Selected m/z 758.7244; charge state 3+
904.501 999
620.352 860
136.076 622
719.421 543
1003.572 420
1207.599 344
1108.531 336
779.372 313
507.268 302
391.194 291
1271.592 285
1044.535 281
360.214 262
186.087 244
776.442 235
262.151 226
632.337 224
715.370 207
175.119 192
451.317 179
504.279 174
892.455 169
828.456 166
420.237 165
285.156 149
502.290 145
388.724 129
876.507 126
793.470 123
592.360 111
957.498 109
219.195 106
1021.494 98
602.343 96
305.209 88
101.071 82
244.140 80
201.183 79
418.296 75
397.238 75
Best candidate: [iTRAQ8plex]-DSIVGQVYSQ[Deamidated]IM[Oxidation]QIESR, 99%
Modifications: an iTRAQ 8-plex tag on the N-terminus, deamidation on Q10 and oxidation on M12 | Formula: C90[13C]7H160N25[15N]O34S | Calculated mass: 2273.1516 Da | Precursor mass error: -0.1 ppm | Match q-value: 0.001 | Species: Phaeodactylum tricornutum | Stretches of unproven order: none
Peak annotations:
904.501 999 = b6
620.352 860 = b3
136.076 622 = Imm-Y
719.421 543 = b4
1003.572 420 = b7
1207.599 344 = y10-64
1108.531 336 = y9
779.372 313 = y6
507.268 302 = b2
391.194 291 = y3
1271.592 285 = y10
1044.535 281 = y9-64
360.214 262 = n/a
186.087 244 = int(GQ)
776.442 235 = b5
262.151 226 = y2
632.337 224 = y5
715.370 207 = y6-64
175.119 192 = y1
451.317 179 = n/a
504.279 174 = y4
892.455 169 = y7
828.456 166 = y7-64
420.237 165 = b1
285.156 149 = int(VGQ)
502.290 145 = n/a
388.724 129 = n/a
876.507 126 = a6
793.470 123 = n/a
592.360 111 = a3
957.498 109 = y8-64
219.195 106 = n/a
1021.494 98 = y8
602.343 96 = b3-18
305.209 88 = n/a
101.071 82 = Imm-Q
244.140 80 = y2-18
201.183 79 = n/a
418.296 75 = n/a
397.238 75 = n/a

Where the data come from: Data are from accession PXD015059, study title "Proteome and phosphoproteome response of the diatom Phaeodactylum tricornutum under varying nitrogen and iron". Sampled organism(s): Phaeodactylum tricornutum. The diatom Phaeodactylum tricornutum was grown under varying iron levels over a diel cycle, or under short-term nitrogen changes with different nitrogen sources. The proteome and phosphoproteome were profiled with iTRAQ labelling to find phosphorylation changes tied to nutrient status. Sample details: material: cells. Digestion was done with trypsin. Measured on LTQ Orbitrap Velos.